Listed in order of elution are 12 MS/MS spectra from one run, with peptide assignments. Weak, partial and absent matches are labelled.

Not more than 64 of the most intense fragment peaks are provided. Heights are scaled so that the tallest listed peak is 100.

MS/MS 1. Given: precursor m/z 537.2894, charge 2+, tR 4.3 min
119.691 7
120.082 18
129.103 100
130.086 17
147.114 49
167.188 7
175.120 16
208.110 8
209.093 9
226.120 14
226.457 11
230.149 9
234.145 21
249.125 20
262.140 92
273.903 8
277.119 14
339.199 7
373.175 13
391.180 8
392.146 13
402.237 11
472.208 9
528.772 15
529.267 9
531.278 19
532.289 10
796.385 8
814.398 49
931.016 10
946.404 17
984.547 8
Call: no reliable match
Measured neutral mass: 1072.564 Da

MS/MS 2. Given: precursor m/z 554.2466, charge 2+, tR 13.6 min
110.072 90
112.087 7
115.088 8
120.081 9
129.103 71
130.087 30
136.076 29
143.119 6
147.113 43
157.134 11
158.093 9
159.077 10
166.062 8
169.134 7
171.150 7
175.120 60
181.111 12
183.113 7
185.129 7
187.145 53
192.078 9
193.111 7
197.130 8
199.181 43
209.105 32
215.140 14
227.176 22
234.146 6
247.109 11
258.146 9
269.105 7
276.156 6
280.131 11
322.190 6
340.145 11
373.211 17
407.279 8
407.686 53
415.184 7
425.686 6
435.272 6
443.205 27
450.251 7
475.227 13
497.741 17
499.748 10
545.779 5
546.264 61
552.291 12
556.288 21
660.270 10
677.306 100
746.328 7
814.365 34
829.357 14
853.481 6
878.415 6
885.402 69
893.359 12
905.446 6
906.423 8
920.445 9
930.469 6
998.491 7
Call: TLM[+15.9949]EDEPEK (near certain)
Calculated mass: 1106.4802 Da; Measured neutral mass: 1106.479 Da
Annotation:
* 147.113 = y1
* 276.156 = y2
* 373.211 = y3
* 746.328 = y6
* 893.359 = y7
* 215.140 = b2
* 129.103 = y1-18
* 130.087 = y1-17
* 258.146 = y2-18
* 829.357 = y7-64
* 197.130 = b2-18
* 187.145 = a2

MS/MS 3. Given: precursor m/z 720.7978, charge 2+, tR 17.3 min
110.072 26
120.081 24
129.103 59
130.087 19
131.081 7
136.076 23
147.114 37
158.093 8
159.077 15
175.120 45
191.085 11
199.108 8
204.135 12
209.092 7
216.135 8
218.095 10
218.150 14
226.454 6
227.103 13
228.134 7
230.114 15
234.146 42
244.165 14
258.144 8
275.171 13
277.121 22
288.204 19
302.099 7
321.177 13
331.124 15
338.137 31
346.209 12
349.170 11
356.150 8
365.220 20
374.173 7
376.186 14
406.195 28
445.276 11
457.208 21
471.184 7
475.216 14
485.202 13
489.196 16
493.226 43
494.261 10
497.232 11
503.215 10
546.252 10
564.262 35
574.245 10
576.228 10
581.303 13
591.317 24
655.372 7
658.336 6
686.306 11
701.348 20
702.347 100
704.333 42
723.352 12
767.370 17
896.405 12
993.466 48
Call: unidentified
Measured neutral mass: 1439.581 Da

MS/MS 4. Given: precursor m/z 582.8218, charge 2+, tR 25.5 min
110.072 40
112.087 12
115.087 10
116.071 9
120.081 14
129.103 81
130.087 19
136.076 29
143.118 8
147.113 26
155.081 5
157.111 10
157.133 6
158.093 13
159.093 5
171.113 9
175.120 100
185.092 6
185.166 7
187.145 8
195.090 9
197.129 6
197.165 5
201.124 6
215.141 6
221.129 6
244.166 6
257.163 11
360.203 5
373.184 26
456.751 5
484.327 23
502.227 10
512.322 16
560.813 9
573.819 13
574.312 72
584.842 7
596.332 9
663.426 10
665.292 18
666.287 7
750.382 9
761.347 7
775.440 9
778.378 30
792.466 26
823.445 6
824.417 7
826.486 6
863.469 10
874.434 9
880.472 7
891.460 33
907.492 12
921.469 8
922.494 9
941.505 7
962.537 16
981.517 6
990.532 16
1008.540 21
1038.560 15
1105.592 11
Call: no reliable match
Measured neutral mass: 1163.629 Da

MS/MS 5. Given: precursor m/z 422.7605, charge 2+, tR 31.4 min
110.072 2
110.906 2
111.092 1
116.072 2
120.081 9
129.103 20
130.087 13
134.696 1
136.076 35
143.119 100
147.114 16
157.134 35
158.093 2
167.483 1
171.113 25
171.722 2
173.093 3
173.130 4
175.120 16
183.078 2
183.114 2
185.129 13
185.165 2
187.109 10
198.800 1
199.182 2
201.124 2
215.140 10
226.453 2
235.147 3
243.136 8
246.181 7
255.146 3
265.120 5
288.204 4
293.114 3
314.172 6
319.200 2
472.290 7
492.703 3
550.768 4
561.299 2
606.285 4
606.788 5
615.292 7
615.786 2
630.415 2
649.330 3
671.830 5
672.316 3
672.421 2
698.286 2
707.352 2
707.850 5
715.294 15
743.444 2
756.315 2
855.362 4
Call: unassigned
Measured neutral mass: 843.506 Da

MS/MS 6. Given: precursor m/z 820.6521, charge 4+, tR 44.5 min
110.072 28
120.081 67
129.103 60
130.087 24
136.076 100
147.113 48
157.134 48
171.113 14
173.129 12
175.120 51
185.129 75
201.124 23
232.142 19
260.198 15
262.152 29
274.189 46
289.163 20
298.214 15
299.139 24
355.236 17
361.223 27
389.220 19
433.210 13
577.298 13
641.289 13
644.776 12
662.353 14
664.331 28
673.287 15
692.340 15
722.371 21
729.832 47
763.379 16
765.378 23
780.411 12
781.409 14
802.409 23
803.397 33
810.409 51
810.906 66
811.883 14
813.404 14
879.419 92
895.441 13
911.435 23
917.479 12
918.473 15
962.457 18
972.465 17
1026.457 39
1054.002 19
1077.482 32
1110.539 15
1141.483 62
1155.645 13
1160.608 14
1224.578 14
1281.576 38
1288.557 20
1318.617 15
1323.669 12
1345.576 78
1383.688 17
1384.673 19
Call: ISVTFPSGGDVIYGVAHQHTGGTGSALHGEDGR (toss-up)
Measured neutral mass: 3278.579 Da
Annotation:
* 175.120 = y1
* 232.142 = y2
* 972.465 = y20^2
* 1054.002 = y21^2
* 1110.539 = y22^2
* 911.435 = y28^3
* 201.124 = b2
* 173.129 = a2
* 433.210 = int TFPS
* 110.072 = Imm-H
* 120.081 = Imm-F
* 136.076 = Imm-Y

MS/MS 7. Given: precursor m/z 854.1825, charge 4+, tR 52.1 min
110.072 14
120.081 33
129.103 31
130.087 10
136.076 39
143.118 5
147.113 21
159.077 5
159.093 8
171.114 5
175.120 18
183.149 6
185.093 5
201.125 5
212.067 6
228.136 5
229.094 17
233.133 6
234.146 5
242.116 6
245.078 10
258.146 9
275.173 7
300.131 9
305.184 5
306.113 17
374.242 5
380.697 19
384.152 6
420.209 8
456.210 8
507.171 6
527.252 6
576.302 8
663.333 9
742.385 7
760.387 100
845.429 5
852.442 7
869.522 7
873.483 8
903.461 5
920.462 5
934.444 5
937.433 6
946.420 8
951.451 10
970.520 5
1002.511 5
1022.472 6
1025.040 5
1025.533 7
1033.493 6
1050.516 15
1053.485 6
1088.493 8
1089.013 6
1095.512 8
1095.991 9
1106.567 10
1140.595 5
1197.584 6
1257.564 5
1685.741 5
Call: TGM[+15.9949]LSTVGYYIYGDNKLESPHTTPDAVLVQK (very likely)
Calculated mass: 3412.6861 Da; Measured neutral mass: 3412.701 Da
Annotation:
* 147.113 = y1
* 275.173 = y2
* 374.242 = y3
* 869.522 = y8
* 1025.040 = y19^2
* 1106.567 = y20^2
* 903.461 = y24^3
* 159.077 = b2
* 306.113 = b3
* 129.103 = y1-18
* 130.087 = y1-17
* 258.146 = y2-17
* 873.483 = y16-17^2
* 242.116 = b3-64
* 110.072 = Imm-H
* 136.076 = Imm-Y
* 1025.533 = y19^2 iso1

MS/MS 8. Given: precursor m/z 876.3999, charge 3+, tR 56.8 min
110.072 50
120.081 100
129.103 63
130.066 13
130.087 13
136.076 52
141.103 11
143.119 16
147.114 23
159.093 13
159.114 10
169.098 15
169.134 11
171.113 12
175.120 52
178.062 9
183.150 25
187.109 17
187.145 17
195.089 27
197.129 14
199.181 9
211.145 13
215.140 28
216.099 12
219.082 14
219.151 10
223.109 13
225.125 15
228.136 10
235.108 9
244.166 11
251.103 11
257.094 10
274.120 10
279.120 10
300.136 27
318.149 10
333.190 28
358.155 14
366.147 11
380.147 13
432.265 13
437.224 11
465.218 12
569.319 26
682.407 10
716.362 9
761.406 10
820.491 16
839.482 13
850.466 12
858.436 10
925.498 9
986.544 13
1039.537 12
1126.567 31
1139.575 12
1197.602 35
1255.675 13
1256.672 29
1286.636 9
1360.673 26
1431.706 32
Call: VSMFVDDMDGVAYASNNEIHVSAR (near certain)
Calculated mass: 2626.1792 Da; Measured neutral mass: 2626.178 Da
Annotation:
* 175.120 = y1
* 333.190 = y3
* 432.265 = y4
* 569.319 = y5
* 682.407 = y6
* 925.498 = y8
* 1039.537 = y9
* 1126.567 = y10
* 1197.602 = y11
* 1360.673 = y12
* 1431.706 = y13
* 716.362 = y13^2
* 187.109 = b2
* 318.149 = b3
* 465.218 = b4
* 169.098 = b2-18
* 300.136 = b3-18
* 159.114 = a2
* 437.224 = a4
* 143.119 = int VA-28
* 171.113 = int VA
* 219.082 = int SM
* 228.136 = int GVA
* 235.108 = int AY
* 279.120 = int MF
* 110.072 = Imm-H
* 120.081 = Imm-F
* 136.076 = Imm-Y

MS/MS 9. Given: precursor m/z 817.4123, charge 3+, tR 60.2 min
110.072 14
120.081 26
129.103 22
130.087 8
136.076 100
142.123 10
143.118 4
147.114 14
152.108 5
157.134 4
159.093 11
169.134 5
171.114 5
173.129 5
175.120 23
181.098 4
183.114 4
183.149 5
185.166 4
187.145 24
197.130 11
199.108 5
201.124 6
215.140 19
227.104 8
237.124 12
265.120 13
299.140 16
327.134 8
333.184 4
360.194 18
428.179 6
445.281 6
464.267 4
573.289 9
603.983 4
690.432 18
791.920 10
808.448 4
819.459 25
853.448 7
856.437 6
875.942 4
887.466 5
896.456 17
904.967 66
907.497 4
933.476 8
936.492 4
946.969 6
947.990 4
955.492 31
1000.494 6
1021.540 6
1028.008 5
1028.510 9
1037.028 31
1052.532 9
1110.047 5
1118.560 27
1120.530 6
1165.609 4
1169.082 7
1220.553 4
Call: KGYEVLYM[+15.9949]VDAIDEYSIGQLK (very likely)
Calculated mass: 2449.2087 Da; Measured neutral mass: 2449.215 Da
Annotation:
* 147.114 = y1
* 445.281 = y4
* 808.448 = y7
* 1052.532 = y9
* 1165.609 = y10
* 853.448 = b7
* 1000.494 = b8
* 129.103 = y1-18
* 130.087 = y1-17
* 936.492 = b8-64
* 136.076 = Imm-Y

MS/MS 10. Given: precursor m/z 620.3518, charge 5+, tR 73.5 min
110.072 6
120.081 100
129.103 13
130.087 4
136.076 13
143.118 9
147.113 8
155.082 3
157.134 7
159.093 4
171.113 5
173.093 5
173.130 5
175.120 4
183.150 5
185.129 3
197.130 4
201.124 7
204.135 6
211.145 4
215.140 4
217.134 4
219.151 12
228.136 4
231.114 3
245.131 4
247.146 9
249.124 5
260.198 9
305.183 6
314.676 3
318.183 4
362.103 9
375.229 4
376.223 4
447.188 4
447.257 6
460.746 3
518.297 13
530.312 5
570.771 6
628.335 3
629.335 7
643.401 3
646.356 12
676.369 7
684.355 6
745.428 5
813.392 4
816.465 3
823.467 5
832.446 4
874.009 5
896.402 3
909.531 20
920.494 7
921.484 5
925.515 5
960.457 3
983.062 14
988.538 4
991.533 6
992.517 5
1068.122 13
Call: ATLQLAEIKHARLAMVAFLGFAVQAAATGK (very likely)
Calculated mass: 3096.7270 Da; Measured neutral mass: 3096.723 Da
Annotation:
* 147.113 = y1
* 204.135 = y2
* 305.183 = y3
* 376.223 = y4
* 447.257 = y5
* 518.297 = y6
* 646.356 = y7
* 745.428 = y8
* 816.465 = y9
* 676.369 = y14^2
* 173.093 = b2
* 874.009 = b16^2
* 909.531 = b17^2
* 983.062 = b18^2
* 1068.122 = b20^2
* 129.103 = y1-18
* 130.087 = y1-17
* 629.335 = y7-17
* 314.676 = y7-18^2
* 988.538 = y20-17^2
* 155.082 = b2-18
* 823.467 = b8-17
* 143.118 = int VA-28
* 157.134 = int LA-28
* 171.113 = int VA
* 185.129 = int LA
* 197.130 = int TL-18
* 215.140 = int TL
* 228.136 = int VQ
* 318.183 = int VAF
* 110.072 = Imm-H
* 120.081 = Imm-F

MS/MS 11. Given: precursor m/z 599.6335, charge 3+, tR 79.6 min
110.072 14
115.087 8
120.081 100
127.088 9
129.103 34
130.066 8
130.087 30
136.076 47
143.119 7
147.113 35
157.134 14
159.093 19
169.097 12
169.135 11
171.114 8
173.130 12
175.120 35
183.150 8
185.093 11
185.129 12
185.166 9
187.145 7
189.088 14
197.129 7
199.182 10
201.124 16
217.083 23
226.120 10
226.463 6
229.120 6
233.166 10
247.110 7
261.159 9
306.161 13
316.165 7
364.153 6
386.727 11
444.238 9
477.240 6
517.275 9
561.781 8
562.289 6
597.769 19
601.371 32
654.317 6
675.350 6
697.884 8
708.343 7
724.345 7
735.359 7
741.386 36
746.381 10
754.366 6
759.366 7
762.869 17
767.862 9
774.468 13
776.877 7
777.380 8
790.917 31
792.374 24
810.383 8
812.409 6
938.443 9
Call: unidentified
Measured neutral mass: 1795.879 Da

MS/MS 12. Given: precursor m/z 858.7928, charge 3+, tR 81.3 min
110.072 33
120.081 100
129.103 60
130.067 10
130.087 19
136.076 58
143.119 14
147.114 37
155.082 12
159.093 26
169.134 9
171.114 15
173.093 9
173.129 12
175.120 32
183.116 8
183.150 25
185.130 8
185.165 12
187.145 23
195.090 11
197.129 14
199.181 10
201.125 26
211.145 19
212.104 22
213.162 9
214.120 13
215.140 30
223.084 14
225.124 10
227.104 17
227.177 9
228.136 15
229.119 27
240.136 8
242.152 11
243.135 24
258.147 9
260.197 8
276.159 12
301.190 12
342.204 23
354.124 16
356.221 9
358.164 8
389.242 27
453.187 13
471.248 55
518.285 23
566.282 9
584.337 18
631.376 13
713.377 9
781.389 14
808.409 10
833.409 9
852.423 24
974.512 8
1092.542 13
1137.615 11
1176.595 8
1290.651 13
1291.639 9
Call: ATGVPIENILYLGGPNIASEIYNR (very likely)
Calculated mass: 2573.3490 Da; Measured neutral mass: 2573.357 Da
Annotation:
* 175.120 = y1
* 781.389 = y6
* 852.423 = y7
* 1290.651 = y12
* 173.093 = b2
* 155.082 = b2-18
* 212.104 = b3-18
* 136.076 = Imm-Y

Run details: Enzyme used for proteolysis: trypsin. Fragmentation technique: HCD.